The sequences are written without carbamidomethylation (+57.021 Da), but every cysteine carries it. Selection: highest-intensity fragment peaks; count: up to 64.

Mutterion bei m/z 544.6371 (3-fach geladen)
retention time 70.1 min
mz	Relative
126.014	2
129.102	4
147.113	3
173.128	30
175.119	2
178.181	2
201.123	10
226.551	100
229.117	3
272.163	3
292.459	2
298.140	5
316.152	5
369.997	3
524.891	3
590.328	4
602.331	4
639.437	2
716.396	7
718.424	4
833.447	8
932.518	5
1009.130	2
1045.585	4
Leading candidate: SLDLSALVDKGSLGTR
Est. probability: 99%
Mods: none | Elemental formula: C69H122N20O25 | Calculated monoisotopic mass: 1630.8890 Da | Mass error: +0.3 ppm | Bonds covered: 8 of 15 | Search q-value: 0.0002 | Measured neutral mass: 1630.889 Da
Annotation: a2 at 173.128, y1 at 175.119, b2 at 201.123, int(LD) at 229.117, int(LSA) at 272.163, b3-H2O at 298.140, b3 at 316.152, y6 at 590.328, y12²⁺ at 602.331, y14²⁺ at 716.396, y7 at 718.424, y8 at 833.447, y9 at 932.518

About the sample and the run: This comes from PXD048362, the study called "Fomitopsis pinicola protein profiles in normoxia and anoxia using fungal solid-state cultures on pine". Species sampled: Fomitopsis pinicola. Digest: trypsin. The mass spectrometer was Orbitrap Exploris 480.